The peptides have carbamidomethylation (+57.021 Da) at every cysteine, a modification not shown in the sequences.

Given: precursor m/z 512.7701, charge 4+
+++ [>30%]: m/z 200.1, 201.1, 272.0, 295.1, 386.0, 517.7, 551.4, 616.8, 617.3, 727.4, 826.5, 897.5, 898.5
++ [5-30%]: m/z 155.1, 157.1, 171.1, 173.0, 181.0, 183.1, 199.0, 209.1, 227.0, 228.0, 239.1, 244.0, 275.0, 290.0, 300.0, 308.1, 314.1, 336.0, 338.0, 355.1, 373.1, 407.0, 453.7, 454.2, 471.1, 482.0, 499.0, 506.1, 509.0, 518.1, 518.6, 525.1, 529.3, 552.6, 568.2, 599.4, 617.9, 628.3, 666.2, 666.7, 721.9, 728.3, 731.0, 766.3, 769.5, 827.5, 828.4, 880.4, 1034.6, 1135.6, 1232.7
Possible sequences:
1) ECNLAEVPTHAVVVRPEK - 0.99
Monoisotopic mass: 2047.0521 Da | Explained intensity: 52% | Cleavages seen: 13 of 17 | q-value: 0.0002
Assignments:
ion	m/z
b2-H2O	272.0
b2	290.0
y3-H2O	355.1
y3	373.1
b3-H2O	386.0
y9²⁺	517.7
y4	529.3
y10²⁺	568.2
y11²⁺	616.8
y5	628.3
y12²⁺	666.2
y13-H2O²⁺	721.9
y6	727.4
y6 isotope	728.3
y13²⁺	731.0
y14²⁺	766.3
y7	826.5
y7 isotope	827.5
y8	897.5
y8 isotope	898.5
y9	1034.6
y10	1135.6
y11	1232.7

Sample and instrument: Enzyme: trypsin. Fragmentation: HCD. Fragment m/z values are accurate only to about 0.5.